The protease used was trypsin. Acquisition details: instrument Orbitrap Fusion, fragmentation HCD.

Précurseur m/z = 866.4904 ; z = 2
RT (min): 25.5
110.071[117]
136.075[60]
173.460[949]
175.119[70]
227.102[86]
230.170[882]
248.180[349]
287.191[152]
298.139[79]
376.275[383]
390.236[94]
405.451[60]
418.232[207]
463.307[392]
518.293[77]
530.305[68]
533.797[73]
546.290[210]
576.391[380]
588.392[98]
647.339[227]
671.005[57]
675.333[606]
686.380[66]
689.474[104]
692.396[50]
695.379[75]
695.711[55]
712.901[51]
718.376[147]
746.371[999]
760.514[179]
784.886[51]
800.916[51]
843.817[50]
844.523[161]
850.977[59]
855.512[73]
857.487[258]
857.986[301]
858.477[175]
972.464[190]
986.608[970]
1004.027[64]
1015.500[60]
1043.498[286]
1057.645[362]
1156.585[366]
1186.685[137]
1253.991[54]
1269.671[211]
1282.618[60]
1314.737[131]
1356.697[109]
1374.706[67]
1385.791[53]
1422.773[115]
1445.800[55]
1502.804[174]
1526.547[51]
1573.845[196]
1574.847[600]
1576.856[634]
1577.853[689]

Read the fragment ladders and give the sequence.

For precursor m/z 866.4904 and charge 2+: neutral mass 1730.966 Da.

y ladder as read from the C-terminus, with water plus a proton (19.018) as the base:
y1 376.275: +357.257 = K(+229.16)
y2 463.307: +87.032 = S
y3 576.391: +113.084 = L/I
y4 689.474: +113.083 = L/I
y5 760.514: +71.040 = A
y7 986.608: +226.094 = tentatively E + P, order unknown
y8 1057.645: +71.037 = A
y9 1186.685: +129.040 = E
y10 1314.737: +128.052 = Q
Whole peptide (MH+) minus the last y ion: 417.24 = tentatively G + M, or S + T, after taking off the terminal +229.16, order unknown

b ladder from the N-terminus, baseline proton = 1.007:
b1 287.191: +286.184 = G with the terminal +229.16
b2 418.232: +131.041 = M
b3 546.290: +128.058 = Q
b4 675.333: +129.043 = E
b5 746.371: +71.038 = A
b7 972.464: +226.093 = tentatively E + P, order unknown
b8 1043.498: +71.034 = A
b9 1156.585: +113.087 = L/I
b10 1269.671: +113.086 = L/I
b11 1356.697: +87.026 = S
What remains between the final b ion and the whole peptide (MH+, less water)? 357.27 = K(+229.16)

So far the sequence reads [+229.1629]-GMQEA[226.093 Da]ALLSK[+229.1629], with masses in place of the unread parts. I and L are not distinguished.

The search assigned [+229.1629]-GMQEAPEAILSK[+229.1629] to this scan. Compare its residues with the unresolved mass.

The gap of 226.093 is PE, calculated 226.095.
The peptide's calculated mass is 1730.964 Da.

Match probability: 0.99
Identified fragments:
b5+: 746.371
y7+: 986.608
cleaved tag: 230.170
b4+: 675.333
y2+: 463.307
y1+: 376.275
y3+: 576.391
b9+: 1156.585
y8+: 1057.645
parent-H2O++ M+1: 857.986
b8+: 1043.498
parent-H2O++: 857.487
a4+: 647.339
b10+: 1269.671
b3+: 546.290
b2+: 418.232
b7+: 972.464
y5+: 760.514
b1+: 287.191
a5+: 718.376
y9+: 1186.685
y10+: 1314.737
b11+: 1356.697
y4+: 689.474
a2+: 390.236
internal-PE: 227.102
internal-EAP: 298.139
a3+: 518.293